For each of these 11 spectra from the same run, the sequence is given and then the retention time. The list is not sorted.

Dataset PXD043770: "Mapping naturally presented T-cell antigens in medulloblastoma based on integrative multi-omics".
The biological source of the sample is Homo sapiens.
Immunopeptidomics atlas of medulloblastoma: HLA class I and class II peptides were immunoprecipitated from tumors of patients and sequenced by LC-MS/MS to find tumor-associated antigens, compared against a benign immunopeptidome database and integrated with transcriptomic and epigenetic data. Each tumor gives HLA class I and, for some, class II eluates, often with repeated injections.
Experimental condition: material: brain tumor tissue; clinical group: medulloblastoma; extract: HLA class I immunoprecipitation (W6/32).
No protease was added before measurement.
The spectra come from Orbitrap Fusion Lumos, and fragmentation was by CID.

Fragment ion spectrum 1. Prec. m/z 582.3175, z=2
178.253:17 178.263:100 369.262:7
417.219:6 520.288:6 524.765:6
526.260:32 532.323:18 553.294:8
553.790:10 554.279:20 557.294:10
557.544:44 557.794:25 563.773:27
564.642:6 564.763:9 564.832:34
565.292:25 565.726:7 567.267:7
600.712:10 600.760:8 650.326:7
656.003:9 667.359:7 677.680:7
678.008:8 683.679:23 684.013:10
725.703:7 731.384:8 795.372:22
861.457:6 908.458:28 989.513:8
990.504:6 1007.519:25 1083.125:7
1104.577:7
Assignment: RVIYTNNQR (99%)
Fragment ions:
- y3, 417.219
- y6, 795.372
- y7, 908.458
- y8, 1007.519
- b3, 369.262
- b4, 532.323
- b7, 861.457
- b8, 989.513
- y8-NH3, 990.504
tR = 18.2 min

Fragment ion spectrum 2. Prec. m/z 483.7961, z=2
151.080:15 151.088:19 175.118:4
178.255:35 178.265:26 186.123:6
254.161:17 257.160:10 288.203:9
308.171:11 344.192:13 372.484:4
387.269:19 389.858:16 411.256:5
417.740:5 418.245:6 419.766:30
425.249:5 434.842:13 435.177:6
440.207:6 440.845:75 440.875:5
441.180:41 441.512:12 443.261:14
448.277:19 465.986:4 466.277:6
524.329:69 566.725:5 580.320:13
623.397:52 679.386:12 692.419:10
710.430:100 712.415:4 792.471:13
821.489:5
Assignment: AGKSVHVLR (99%)
Fragment ions:
- y1, 175.118
- y2, 288.203
- y3, 387.269
- y4, 524.329
- y5, 623.397
- y6, 710.430
- y7++, 419.766
- y8++, 448.277
- b3, 257.160
- b4, 344.192
- b5, 443.261
- b6, 580.320
- b7, 679.386
- b8, 792.471
- y6-H2O, 692.419
- y7-NH3++, 411.256
- b5-H2O, 425.249
- internal-GK, 186.123
tR = 16.3 min

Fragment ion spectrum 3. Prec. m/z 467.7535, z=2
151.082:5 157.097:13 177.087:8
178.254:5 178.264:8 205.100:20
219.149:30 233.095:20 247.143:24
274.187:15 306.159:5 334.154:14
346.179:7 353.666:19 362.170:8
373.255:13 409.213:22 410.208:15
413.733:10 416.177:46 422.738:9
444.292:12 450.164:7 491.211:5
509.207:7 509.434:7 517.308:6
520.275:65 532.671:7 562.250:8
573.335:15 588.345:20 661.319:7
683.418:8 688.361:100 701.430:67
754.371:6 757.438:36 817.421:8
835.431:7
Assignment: VFDEAVRV (99%)
Fragment ions:
- y2, 274.187
- y3, 373.255
- y4, 444.292
- y5, 573.335
- y6, 688.361
- y7, 835.431
- b2, 247.143
- b3, 362.170
- b4, 491.211
- b5, 562.250
- b6, 661.319
- b7, 817.421
- b7++, 409.213
- a2, 219.149
Looks chimeric with: TMLARLASA, charge 2, m/z 467.26; its peaks: y2 177.087, b2 233.095, b3 346.179, y5 517.308, y6 588.345, y7 701.430, b7 757.438
tR = 46.5 min

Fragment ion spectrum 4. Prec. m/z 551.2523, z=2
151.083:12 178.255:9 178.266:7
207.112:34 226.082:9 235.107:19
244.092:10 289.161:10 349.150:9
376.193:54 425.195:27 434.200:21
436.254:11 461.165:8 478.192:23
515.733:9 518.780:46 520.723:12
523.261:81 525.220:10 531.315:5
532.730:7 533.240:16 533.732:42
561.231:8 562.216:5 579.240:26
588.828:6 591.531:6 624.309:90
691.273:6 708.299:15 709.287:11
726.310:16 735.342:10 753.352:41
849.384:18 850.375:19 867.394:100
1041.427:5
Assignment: AYNETFSNR (99%)
Fragment ions:
- y2, 289.161
- y3, 376.193
- y4, 523.261
- y5, 624.309
- y6, 753.352
- y7, 867.394
- y7++, 434.200
- y8++, 515.733
- b2, 235.107
- b3, 349.150
- b4, 478.192
- b5, 579.240
- b6, 726.310
- y6-H2O, 735.342
- y7-H2O, 849.384
- y7-NH3, 850.375
- y7-H2O++, 425.195
- b4-NH3, 461.165
- b5-H2O, 561.231
- b5-NH3, 562.216
- b6-H2O, 708.299
- b6-NH3, 709.287
- a2, 207.112
- internal-NE-H2O, 226.082
- internal-NE, 244.092
tR = 29.5 min

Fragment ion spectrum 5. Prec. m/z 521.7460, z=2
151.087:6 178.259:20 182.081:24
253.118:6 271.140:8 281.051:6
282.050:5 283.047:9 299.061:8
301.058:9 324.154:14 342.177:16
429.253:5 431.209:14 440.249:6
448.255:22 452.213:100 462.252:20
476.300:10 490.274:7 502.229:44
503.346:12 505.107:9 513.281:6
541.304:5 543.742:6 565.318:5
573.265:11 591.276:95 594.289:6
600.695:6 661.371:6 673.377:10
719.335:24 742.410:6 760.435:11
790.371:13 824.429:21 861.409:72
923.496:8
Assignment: FTEAAAQAAY (99%)
Fragment ions:
- y1, 182.081
- y2, 253.118
- y3, 324.154
- y4, 452.213
- y6, 594.289
- b6, 591.276
- b7, 719.335
- b8, 790.371
- b9, 861.409
- b5-H2O, 502.229
- b6-H2O, 573.265
- internal-AAQ, 271.140
- internal-AAAQ, 342.177
tR = 45.1 min

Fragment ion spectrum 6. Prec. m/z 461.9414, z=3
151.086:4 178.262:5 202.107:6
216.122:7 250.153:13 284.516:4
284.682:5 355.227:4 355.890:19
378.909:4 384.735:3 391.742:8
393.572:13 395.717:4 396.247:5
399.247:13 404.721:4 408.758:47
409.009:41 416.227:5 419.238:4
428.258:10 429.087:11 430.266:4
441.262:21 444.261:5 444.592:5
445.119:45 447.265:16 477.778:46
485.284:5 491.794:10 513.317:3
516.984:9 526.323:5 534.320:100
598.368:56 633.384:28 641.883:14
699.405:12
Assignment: TSKLYSLLFRR (99%)
Fragment ions:
- y6++, 396.247
- y7++, 477.778
- y8++, 534.320
- y9++, 598.368
- y9+++, 399.247
- y10++, 641.883
- y10+++, 428.258
- b4, 430.266
tR = 52.5 min

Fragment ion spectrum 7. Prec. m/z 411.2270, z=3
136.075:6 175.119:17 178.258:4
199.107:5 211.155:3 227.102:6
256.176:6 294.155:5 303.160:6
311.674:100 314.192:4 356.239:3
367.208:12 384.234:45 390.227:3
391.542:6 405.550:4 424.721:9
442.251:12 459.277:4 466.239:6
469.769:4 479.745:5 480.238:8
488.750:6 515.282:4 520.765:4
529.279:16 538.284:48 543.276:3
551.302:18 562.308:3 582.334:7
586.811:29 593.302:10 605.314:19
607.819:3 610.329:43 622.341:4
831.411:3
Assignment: RVQPEYQRR (99%)
Fragment ions:
- y1, 175.119
- y3, 459.277
- y4, 622.341
- y4++, 311.674
- y6++, 424.721
- y7++, 488.750
- y8++, 538.284
- b2, 256.176
- b3, 384.234
- b5, 610.329
- b8++, 529.279
- y2-NH3, 314.192
- y3-NH3, 442.251
- y4-NH3, 605.314
- y4-NH3++, 303.160
- y6-NH3, 831.411
- y7-H2O++, 479.745
- y7-NH3++, 480.238
- b3-NH3, 367.208
- b5-NH3, 593.302
- b8-NH3++, 520.765
- a3, 356.239
- a5, 582.334
- precursor-NH3+++, 405.550
- internal-PE-CO, 199.107
- internal-PE, 227.102
- imm(Y), 136.075
tR = 16.2 min

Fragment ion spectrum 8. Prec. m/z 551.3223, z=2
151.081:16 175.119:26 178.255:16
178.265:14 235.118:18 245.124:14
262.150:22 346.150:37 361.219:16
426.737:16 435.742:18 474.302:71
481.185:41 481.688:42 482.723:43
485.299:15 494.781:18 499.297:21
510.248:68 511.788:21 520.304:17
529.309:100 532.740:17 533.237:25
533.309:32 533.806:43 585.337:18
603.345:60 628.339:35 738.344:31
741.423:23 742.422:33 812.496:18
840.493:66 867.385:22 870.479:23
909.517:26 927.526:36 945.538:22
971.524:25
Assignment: ITQRELVSR (99%)
Fragment ions:
- y1, 175.119
- y2, 262.150
- y3, 361.219
- y4, 474.302
- y5, 603.345
- y8++, 494.781
- b4, 499.297
- b5, 628.339
- b6, 741.423
- b7, 840.493
- b8, 927.526
- y2-NH3, 245.124
- y5-H2O, 585.337
- y6-NH3, 742.422
- y7-NH3, 870.479
- y7-NH3++, 435.742
- y8-NH3, 971.524
- b8-H2O, 909.517
- a7, 812.496
tR = 25.2 min

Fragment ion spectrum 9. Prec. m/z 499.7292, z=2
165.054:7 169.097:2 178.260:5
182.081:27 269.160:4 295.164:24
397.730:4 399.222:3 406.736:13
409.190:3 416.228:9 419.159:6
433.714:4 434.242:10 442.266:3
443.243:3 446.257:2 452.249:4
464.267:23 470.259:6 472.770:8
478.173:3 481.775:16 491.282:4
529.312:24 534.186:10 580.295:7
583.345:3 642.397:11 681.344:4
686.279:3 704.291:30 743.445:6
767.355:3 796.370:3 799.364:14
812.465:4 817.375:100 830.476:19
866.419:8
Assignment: AMDTDGLLY (99%)
Fragment ions:
- y1, 182.081
- y2, 295.164
- y5, 580.295
- y6, 681.344
- y7, 796.370
- b4, 419.159
- b5, 534.186
- b7, 704.291
- b8, 817.375
- b7-H2O, 686.279
- b8-H2O, 799.364
- internal-DGLL, 399.222
Looks chimeric with: APSTIIFHL, charge 2, m/z 499.79; its peaks: b2 169.097, y2 269.160, y3 416.228, b5 470.259, y4 529.312, b6 583.345, y5 642.397, y6 743.445, y7 830.476
tR = 66.4 min

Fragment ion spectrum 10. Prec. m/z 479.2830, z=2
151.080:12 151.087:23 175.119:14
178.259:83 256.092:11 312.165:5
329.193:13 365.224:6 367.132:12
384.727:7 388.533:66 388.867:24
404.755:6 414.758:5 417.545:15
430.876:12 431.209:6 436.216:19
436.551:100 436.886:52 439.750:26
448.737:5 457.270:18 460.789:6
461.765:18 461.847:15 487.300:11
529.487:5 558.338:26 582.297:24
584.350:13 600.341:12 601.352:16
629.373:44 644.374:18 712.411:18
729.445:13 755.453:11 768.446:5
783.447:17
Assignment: ATRAALQAR (99%)
Fragment ions:
- y1, 175.119
- y4, 487.300
- y5, 558.338
- y6, 629.373
- b3, 329.193
- b6, 584.350
- b7, 712.411
- b8, 783.447
- y7-NH3, 768.446
- y7-NH3++, 384.727
- b3-NH3, 312.165
- a8, 755.453
tR = 15.9 min

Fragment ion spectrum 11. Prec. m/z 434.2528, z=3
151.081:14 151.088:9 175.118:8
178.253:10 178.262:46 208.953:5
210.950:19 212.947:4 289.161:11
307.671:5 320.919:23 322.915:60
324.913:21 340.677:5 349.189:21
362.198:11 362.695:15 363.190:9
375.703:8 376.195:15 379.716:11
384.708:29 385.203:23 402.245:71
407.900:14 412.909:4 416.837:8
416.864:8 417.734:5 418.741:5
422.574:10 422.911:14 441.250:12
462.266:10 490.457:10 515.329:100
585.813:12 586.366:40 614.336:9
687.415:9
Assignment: RTKGGNTAILNR (99%)
Fragment ions:
- y1, 175.118
- y2, 289.161
- y3, 402.245
- y4, 515.329
- y5, 586.366
- y6, 687.415
- b6, 614.336
- b6++, 307.671
- b7-H2O++, 349.189
- b8-H2O++, 384.708
- b8-NH3++, 385.203
- b9-H2O++, 441.250
tR = 18.0 min